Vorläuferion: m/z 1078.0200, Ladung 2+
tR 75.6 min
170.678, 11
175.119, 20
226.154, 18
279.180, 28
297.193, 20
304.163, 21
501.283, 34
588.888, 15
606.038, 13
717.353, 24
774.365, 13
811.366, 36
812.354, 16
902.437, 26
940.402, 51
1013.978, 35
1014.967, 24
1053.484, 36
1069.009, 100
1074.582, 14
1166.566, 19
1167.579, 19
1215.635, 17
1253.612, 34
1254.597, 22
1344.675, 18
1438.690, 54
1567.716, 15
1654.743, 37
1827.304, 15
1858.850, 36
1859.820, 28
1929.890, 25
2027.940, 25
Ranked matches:
1. KPAGFSEGQSIIEYTNEER, probability 99%
Modifications: none
Chemical formula: C93H143N25O34
Explained intensity: 80%
Bonds covered: 14 of 18
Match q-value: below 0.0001
Protein match: YhbB (BATR1942_02055, A0ABM5LU77)
Taxon: Bacillus atrophaeus
Neutral mass: 2154.025 Da
Explained peaks:
170.678, 11 = none
175.119, 20 = y1
226.154, 18 = b2
279.180, 28 = b3-H2O
297.193, 20 = b3
304.163, 21 = y2
501.283, 34 = b5
588.888, 15 = none
606.038, 13 = none
717.353, 24 = b7
774.365, 13 = b8
811.366, 36 = y6
812.354, 16 = none
902.437, 26 = b9
940.402, 51 = y7
1013.978, 35 = y18(2+)
1014.967, 24 = none
1053.484, 36 = y8
1069.009, 100 = prec-H2O(2+)
1074.582, 14 = none
1166.566, 19 = y9
1167.579, 19 = y9 M+1
1215.635, 17 = b12
1253.612, 34 = y10
1254.597, 22 = none
1344.675, 18 = b13
1438.690, 54 = y12
1567.716, 15 = y13
1654.743, 37 = y14
1827.304, 15 = none
1858.850, 36 = y16
1859.820, 28 = none
1929.890, 25 = y17
2027.940, 25 = none

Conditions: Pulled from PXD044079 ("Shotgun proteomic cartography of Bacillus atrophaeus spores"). Sample: Bacillus atrophaeus ATCC 9372. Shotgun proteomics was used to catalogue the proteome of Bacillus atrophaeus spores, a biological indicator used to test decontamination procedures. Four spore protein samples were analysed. Recorded for this sample: strain: ATCC 9372; material: spores; extract: SDS-PAGE single band, trypsin digest. The peptides come from proteins digested with trypsin. Which instrument? Q Exactive HF.